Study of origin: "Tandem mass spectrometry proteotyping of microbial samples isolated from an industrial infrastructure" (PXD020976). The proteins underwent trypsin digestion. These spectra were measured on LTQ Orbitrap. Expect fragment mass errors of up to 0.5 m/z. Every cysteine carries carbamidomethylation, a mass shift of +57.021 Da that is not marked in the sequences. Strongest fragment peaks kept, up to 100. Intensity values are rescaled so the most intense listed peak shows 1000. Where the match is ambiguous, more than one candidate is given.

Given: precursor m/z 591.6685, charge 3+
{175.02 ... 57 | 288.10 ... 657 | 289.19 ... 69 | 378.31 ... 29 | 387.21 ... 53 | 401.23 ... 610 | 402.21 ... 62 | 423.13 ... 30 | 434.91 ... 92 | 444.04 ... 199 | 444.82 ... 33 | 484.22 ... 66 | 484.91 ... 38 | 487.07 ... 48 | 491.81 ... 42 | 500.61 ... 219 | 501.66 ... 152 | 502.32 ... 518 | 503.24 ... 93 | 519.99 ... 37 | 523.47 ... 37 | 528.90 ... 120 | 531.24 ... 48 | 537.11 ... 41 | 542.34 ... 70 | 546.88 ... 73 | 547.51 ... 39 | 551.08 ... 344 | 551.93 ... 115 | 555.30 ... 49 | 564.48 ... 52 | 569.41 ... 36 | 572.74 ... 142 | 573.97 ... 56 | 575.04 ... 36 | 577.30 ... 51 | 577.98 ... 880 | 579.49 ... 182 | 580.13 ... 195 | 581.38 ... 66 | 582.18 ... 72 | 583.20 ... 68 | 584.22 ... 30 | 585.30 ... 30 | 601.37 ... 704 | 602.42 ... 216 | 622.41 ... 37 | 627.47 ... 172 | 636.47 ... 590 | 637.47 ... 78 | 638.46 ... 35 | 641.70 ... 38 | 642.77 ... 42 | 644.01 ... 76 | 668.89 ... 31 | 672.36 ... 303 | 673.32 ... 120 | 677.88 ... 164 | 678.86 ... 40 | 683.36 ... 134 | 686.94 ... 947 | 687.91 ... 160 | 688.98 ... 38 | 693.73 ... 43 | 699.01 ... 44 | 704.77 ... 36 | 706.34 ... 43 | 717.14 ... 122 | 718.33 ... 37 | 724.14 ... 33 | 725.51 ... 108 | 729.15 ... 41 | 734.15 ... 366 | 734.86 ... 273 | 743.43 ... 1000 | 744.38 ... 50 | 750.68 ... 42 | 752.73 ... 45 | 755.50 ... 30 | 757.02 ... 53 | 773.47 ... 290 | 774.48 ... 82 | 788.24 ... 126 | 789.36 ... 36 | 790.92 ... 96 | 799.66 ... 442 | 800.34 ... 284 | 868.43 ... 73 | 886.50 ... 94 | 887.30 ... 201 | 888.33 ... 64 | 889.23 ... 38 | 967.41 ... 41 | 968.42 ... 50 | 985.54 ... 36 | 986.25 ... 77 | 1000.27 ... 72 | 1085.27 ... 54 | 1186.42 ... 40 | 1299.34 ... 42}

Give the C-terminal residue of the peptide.
That is arginine (R).

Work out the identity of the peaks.
175.02,y1+ +R
288.10,y2+ +I
401.23,y3+ +L
502.32,y4+ +T
601.37,y5+ +V
672.36,y6+ +A
773.47,y7+ +T
387.21,y7++
886.50,y8+ +L
985.54,y9+ +V
528.90,y10++ +A
531.24,b5+
717.14,b6+ +W
788.24,b7+ +A
887.30,b8+ +V
500.61,b9++ +L
551.08,b10++ +T
636.47,b12++ +AV
686.94,b13++ +T
743.43,b14++ +L
799.66,b15++ +I
755.50,y7-H2O+
434.91,y8-H2O++
577.98,b11-H2O++
627.47,b12-H2O++
677.88,b13-H2O++
790.92,b15-H2O++
444.04,y8++ or b8++
734.86,b14-NH3++ or b14-H2O++
402.21,y3+ iso1
602.42,y5+ iso1
673.32,y6+ iso1
718.33,b6+ iso1
774.48,y7+ iso1
789.36,b7+ iso1
888.33,b8+ iso1

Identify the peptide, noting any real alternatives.
  DKDTAWAVLTAVTLIR [99%]

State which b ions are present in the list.
b5, b6, b7, b8, b9, b10, b12, b13, b14 and b15.

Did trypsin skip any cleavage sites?
1 missed: after K2.

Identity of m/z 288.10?
m/z 288.10 is y2+: the last 2 residues (IR), charge 1+.

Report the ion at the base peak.
The signal at m/z 743.43 corresponds to b14++, namely the first 14 residues (DKDTAWAVLTAVTL), charge 2+.